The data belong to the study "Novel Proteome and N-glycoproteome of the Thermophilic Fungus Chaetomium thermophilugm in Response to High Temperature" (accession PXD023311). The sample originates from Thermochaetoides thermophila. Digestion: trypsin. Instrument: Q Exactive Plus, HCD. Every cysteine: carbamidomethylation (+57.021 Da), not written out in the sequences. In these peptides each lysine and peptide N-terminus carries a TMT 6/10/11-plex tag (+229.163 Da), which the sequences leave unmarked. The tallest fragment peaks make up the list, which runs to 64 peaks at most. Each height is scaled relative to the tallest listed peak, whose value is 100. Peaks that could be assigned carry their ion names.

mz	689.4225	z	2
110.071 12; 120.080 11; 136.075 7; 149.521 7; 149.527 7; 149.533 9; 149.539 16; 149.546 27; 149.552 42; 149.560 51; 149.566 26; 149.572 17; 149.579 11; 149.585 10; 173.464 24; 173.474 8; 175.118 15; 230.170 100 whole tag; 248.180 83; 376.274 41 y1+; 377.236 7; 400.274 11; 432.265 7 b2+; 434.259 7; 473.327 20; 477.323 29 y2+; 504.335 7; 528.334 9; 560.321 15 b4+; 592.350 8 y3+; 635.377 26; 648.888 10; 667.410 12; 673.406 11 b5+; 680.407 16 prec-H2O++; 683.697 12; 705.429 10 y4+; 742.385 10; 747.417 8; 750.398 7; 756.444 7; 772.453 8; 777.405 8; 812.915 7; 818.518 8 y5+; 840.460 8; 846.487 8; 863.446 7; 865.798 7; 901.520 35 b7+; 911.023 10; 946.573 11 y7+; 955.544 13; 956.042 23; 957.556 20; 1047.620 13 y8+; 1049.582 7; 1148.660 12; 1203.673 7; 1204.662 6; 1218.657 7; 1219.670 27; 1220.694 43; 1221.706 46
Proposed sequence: TTGALLDTK
How sure: secure, 99%
Next best: n/a
Modifications: only the fixed ones | Elemental formula: C55[13C]8H110N12[15N]2O19 | Monoisotopic mass: 1376.8281 Da | Share of listed intensity explained: 27% | Bond coverage: 7 of 8 | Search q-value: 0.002 | From protein: Glycerol-3-phosphate O-acyltransferase-like protein (CTHT_0041240, G0SA73) | Residues: 678-686 | Organism: Chaetomium thermophilum | Measured neutral mass: 1376.830 Da | Residues the ladder does not order: G3-A4